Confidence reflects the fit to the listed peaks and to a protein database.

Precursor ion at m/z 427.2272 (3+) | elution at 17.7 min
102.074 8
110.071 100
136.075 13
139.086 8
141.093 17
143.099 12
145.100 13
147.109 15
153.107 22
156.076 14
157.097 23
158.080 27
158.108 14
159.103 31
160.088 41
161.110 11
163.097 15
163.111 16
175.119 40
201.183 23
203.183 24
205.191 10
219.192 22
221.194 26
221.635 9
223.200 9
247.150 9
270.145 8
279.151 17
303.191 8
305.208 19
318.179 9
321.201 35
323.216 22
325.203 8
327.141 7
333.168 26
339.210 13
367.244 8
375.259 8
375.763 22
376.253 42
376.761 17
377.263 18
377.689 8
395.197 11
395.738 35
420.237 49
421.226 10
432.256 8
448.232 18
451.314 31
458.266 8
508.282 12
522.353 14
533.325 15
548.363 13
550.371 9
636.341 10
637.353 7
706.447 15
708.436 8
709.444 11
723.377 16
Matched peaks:
175.119 y1
395.197 y3
508.282 y4
636.341 y5
723.377 y6
420.237 b1
279.151 b2(2+)
270.145 b2-18(2+)
377.689 b4-18(2+)
421.226 precursor-18(3+)
110.071 imm H
136.075 imm Y
305.208 tag ion
ID: [iTRAQ8plex]-DHSQLYGR, probability 99%
PTMs: an iTRAQ 8-plex tag on the N-terminus; Theoretical neutral mass: 1278.6624 Da; Matched intensity: 27%; Backbone bonds with an ion: 6 of 7; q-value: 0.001; Protein: Uncharacterized protein (C7M84_009863, A0A423T5J3)

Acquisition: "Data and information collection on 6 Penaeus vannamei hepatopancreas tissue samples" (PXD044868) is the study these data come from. Species of origin: Penaeus vannamei. Experimental condition: material: hepatopancreas; treatment: white spot syndrome virus infection; time: 12 h post infection. Digest: trypsin. The instrument in this experiment was Q Exactive HF.